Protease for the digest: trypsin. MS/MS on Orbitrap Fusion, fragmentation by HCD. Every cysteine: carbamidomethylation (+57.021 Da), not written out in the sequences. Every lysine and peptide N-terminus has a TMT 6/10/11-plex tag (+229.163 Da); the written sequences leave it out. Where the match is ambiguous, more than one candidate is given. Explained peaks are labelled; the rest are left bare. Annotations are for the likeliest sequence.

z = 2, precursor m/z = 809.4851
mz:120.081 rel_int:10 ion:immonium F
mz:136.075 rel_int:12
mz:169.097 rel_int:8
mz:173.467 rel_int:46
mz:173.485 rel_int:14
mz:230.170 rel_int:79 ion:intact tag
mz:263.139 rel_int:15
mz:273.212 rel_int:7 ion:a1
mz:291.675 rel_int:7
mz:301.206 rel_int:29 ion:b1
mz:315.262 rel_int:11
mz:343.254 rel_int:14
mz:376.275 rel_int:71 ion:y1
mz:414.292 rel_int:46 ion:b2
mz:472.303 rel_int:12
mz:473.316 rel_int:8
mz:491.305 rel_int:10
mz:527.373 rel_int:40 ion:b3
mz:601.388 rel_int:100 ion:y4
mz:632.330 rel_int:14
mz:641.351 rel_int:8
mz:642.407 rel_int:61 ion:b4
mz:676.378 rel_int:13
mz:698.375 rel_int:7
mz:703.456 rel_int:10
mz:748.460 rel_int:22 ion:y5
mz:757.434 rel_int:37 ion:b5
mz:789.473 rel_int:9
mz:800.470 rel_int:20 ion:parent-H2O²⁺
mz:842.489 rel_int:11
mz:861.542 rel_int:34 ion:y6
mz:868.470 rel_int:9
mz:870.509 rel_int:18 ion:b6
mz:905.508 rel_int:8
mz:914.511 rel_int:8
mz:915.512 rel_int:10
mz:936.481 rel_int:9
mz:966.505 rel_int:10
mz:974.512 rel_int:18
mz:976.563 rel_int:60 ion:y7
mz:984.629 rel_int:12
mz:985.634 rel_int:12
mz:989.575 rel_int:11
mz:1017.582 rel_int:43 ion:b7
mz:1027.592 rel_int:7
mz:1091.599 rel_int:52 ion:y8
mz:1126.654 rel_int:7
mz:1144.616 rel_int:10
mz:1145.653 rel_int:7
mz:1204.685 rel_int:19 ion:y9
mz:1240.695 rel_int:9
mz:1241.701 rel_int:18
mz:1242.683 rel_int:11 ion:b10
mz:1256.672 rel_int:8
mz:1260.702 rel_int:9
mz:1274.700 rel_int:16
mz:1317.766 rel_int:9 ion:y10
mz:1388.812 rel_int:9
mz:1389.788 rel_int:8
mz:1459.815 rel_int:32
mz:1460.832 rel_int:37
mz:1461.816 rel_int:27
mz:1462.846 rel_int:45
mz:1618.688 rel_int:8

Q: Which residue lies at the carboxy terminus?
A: That is lysine (K).

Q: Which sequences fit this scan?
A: ALIN(+0.98)DLFPGAK
Probability: 0.99

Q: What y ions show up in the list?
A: y1, y4, y5, y6, y7, y8, y9 and y10.

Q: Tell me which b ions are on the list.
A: b1, b2, b3, b4, b5, b6, b7 and b10.